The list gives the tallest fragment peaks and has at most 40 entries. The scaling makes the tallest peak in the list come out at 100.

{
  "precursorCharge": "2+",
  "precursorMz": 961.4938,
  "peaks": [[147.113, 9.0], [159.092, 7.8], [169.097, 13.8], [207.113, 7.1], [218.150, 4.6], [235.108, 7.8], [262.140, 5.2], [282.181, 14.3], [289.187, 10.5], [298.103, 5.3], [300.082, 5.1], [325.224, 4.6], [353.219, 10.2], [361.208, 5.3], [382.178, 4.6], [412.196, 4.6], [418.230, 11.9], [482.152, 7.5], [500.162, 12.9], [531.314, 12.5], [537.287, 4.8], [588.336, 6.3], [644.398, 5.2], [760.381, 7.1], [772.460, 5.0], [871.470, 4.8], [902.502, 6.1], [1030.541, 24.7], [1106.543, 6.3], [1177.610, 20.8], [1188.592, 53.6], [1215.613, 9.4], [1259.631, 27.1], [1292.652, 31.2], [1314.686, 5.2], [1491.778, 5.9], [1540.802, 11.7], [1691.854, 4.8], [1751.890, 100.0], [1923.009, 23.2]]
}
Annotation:
  147.113 y1 +K
  588.336 y6
  760.381 y8 +GD
  1188.592 y12
  1259.631 y13 +A
  1540.802 y16 +PAI
  235.108 b2 +SF
  382.178 b3 +F
  207.113 a2
  282.181 internal-PAI
  353.219 internal-PAIA
Rank 1: SFFPAIAPMTVGDAEGAIK
Match confidence: probable
Other candidates: none
Modified residues: none
Formula: C88H136N20O26S
Theoretical neutral mass: 1920.9655 Da
Bond coverage: 7 of 18
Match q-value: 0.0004
Taxon: Nematostella vectensis
Order taken from the database: S1-F2, P4-I6, P8-V11, G12-D13, A14-I18

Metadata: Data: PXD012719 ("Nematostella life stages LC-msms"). The sample originates from Nematostella vectensis. Enzymatic digestion was performed using trypsin. What were the spectra measured on? Q Exactive. The peak lists were processed by MaxQuant, which moves fragments of known charge to their 1+ m/z.